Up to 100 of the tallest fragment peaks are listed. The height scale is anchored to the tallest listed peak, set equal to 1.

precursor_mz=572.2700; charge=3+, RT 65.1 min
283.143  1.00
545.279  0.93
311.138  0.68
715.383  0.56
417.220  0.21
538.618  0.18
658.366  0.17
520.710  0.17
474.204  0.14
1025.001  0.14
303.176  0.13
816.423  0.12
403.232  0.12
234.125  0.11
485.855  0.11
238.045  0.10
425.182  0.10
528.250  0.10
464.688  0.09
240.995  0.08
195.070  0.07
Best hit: YFYFYN[Deamidated]TGLQNQR [0.60]; alternatively YFYFYNTGLQNQR with an M+1 precursor [0.40]
Species: Homo sapiens
Peak annotations (first sequence): 283.14 = a2; 545.28 = y4; 311.14 = b2; 715.38 = y6; 417.22 = y3; 658.37 = y5; 474.20 = b3; 303.18 = y2; 816.42 = y7; 528.25 = y4-NH3

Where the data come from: Origin (species): Homo sapiens. Conditions of this sample: material: exosomes (extracellular vesicles) from AML blasts; clinical group: acute myeloid leukemia; method: LC-MS/MS, Q Exactive. The digesting enzyme was trypsin. The method of fragmentation was HCD.